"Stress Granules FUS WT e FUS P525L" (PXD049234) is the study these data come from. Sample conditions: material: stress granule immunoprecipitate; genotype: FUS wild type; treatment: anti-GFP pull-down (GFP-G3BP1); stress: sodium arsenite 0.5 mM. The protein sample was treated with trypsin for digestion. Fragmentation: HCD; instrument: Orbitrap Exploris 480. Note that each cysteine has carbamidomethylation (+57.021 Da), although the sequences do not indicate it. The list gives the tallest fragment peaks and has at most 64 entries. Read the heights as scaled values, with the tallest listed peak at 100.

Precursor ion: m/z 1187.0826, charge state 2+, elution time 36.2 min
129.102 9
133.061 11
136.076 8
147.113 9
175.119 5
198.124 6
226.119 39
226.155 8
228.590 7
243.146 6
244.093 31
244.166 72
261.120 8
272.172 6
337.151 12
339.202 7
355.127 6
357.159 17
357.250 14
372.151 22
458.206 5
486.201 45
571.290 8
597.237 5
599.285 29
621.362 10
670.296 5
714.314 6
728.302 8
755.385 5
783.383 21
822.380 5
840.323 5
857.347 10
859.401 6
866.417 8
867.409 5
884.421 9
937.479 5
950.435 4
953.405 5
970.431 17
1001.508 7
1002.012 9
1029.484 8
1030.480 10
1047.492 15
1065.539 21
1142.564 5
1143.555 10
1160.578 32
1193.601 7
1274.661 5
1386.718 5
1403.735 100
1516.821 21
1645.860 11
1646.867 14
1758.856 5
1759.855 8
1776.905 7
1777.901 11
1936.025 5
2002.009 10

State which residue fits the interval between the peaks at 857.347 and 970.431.
Gap of 113.084 observed, consistent with residue mass 113.084 for leucine or isoleucine (L/I).

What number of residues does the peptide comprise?
A total of 20 residues.

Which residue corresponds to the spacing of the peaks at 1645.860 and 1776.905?
Between the peaks lies a gap of 131.045, matching methionine (M), for which the residue mass is 131.040.

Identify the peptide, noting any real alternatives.
1. DQQPQMELPLQGCNITYIPK | 99%

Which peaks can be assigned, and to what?
1403.735 y12+, 244.166 y2+, 486.201 PQME internal, 226.119 QP internal, 244.093 b2+, 599.285 PQMEL internal, 372.151 b3+, 1065.539 y9+, 1516.821 y13+, 357.159 PQM internal, 970.431 b8+, 357.250 y3+, 1646.867 y14+ isotope, 1777.901 y15+ isotope, 1645.860 y14+, 621.362 y5+, 857.347 b7+, 2002.009 y17+, 1002.012 y17++ isotope, 147.113 y1+, 129.102 y1-H2O+, 728.302 b6+, 136.076 imm. Y, 226.155 y2-H2O+, 1193.601 y10+, 1001.508 y17++, 339.202 PLQ internal, 1776.905 y15+, 355.127 b3-NH3+, 198.124 QP-CO internal, 953.405 b8-NH3+, 840.323 b7-NH3+, 670.296 PLQGCN internal, 1386.718 y12-NH3+

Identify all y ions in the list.
y1, y2, y3, y5, y9, y10, y12, y13, y14, y15 and y17.

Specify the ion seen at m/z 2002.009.
The peak at m/z 2002.009 belongs to y17+, i.e. the last 17 residues (PQMELPLQGCNITYIPK), charge 1+.

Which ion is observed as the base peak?
m/z 1403.735 is labelled y12+, which refers to the last 12 residues (PLQGCNITYIPK), charge 1+.

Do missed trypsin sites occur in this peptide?
The peptide contains none.